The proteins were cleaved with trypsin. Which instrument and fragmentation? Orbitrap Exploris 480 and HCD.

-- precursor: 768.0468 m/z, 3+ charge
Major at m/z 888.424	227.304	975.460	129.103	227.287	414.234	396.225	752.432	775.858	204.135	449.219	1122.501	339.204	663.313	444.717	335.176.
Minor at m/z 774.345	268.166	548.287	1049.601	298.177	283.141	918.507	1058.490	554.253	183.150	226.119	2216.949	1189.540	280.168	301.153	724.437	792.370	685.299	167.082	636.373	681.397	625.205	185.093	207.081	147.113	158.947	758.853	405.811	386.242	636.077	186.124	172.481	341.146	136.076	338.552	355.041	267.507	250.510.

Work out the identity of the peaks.
y8	888.424
y9	975.460
y1-18	129.103
b4	414.234
b4-18	396.225
b8	752.432
y14^2	775.858
y2	204.135
y4	449.219
y10	1122.501
internal PLGA	339.204
y6	663.313
y8^2	444.717
y3	335.176
y7-17	774.345
internal PLG	268.166
y5	548.287
b11	1049.601
internal PSL	298.177
b3-18	283.141
b10-18	918.507
internal PQ	226.119
y11-64	1189.540
internal PSL-18	280.168
b3	301.153
a8	724.437
internal PQDVNM	685.299
internal PS-18	167.082
b7	681.397
internal PS	185.093
y1	147.113
a4	386.242
y2-18	186.124
internal PQD	341.146

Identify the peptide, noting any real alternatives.
GDKLPLGAPSLMM(+15.99)SPQDVNMGK (confidence 0.95)

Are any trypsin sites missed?
1 missed: after K3.

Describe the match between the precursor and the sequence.
The calculated m/z equals 768.0462; accordingly, the error equals +0.8 ppm.